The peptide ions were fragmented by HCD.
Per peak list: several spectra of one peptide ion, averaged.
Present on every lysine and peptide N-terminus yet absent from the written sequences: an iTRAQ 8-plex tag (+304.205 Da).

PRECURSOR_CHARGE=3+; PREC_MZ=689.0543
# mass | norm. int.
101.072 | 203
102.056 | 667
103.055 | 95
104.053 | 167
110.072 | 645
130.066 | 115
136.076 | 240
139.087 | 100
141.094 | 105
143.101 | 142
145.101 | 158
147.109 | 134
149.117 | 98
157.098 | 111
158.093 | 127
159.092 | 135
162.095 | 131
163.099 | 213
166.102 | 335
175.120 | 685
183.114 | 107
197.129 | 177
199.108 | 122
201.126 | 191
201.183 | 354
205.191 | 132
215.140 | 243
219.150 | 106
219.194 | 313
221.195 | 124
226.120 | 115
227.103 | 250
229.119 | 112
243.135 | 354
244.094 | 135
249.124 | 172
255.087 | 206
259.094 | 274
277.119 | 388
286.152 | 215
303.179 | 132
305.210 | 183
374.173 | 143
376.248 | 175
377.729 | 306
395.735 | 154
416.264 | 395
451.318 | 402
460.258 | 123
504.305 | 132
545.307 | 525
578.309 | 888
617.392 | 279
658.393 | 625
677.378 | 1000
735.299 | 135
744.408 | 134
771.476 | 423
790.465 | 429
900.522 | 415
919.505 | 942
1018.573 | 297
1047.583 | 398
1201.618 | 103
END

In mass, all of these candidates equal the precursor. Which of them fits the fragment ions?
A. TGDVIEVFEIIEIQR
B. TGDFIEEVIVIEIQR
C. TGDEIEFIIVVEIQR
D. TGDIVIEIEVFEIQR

A: TGDVIEVFEIIEIQR.

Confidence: almost certain
Interpreted peaks: 677.378 -> b4, 919.505 -> b6, 578.309 -> b3, 175.120 -> y1, 102.056 -> immonium E, 658.393 -> y5, 545.307 -> y4, 790.465 -> b5, 771.476 -> y6, 900.522 -> y7, 1047.583 -> y8, 416.264 -> y3, 277.119 -> FE internal, 243.135 -> IE internal, 377.729 -> y6-17^2+, 1018.573 -> b7, 215.140 -> IE-28 internal, 286.152 -> y2-17, 101.072 -> immonium Q, 201.126 -> EV-28 internal, 305.210 -> tag ion, 249.124 -> FE-28 internal, 303.179 -> y2, 158.093 -> y1-17, 229.119 -> EV internal